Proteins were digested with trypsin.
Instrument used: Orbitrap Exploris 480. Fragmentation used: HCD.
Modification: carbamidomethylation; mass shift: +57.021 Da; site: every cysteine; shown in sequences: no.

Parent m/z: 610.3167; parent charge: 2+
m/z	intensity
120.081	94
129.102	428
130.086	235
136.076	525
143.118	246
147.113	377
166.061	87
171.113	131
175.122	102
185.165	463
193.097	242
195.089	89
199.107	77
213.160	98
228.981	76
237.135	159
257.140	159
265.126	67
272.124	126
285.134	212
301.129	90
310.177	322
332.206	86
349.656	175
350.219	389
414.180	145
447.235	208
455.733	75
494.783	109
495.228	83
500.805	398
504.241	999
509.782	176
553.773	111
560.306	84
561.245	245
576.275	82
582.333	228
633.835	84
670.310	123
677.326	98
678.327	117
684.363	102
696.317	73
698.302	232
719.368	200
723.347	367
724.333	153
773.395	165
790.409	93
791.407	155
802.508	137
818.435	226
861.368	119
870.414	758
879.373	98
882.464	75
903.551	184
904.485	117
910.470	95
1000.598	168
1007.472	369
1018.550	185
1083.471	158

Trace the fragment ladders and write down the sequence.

For the precursor at m/z 610.3167 in charge state 2+, the neutral mass is 1218.619 Da.

From a start of water plus a proton (19.018), the y ions read from the C-terminal end:
y1 147.113: +128.095 = K
y2 310.177: +163.064 = Y
y3 447.235: +137.058 = H
y4 576.275: +129.040 = E
y5 723.347: +147.072 = F
y6 870.414: +147.067 = F
y7 1007.472: +137.058 = H
Interval from the last y ion to the full peptide (MH+): 212.15 = maybe L/I + V; order not shown

Starting from a proton (1.007), the b series reads from the N-terminus:
b2 213.160: +212.153 = maybe L/I + V; order not shown
b3 350.219: +137.059 = H
b(n) 773.395: +423.176 = a stretch that the mass alone does not identify
Subtracting water and the last b ion from MH+: 428.22 = a stretch that the mass alone does not identify

From these steps alone: [212.153 Da]HFFEHYK.

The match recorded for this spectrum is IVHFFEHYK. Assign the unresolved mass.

Gap 212.153 -> IV (212.152)
Whole peptide: calculated 1218.619 Da, measured 1218.619.

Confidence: 99%
Peak identities: [(147.113, "y1"), (310.177, "y2"), (447.235, "y3"), (576.275, "y4"), (723.347, "y5"), (870.414, "y6"), (1007.472, "y7"), (504.241, "y7^2"), (553.773, "y8^2"), (213.160, "b2"), (350.219, "b3"), (773.395, "b6"), (455.733, "b7^2"), (129.102, "y1-H2O"), (130.086, "y1-NH3"), (332.206, "b3-H2O"), (185.165, "a2"), (237.135, "internal-VH"), (257.140, "internal-HF-CO"), (285.134, "internal-HF"), (301.129, "internal-HY"), (414.180, "internal-FEH"), (561.245, "internal-HFFE"), (120.081, "imm(F)"), (136.076, "imm(Y)")]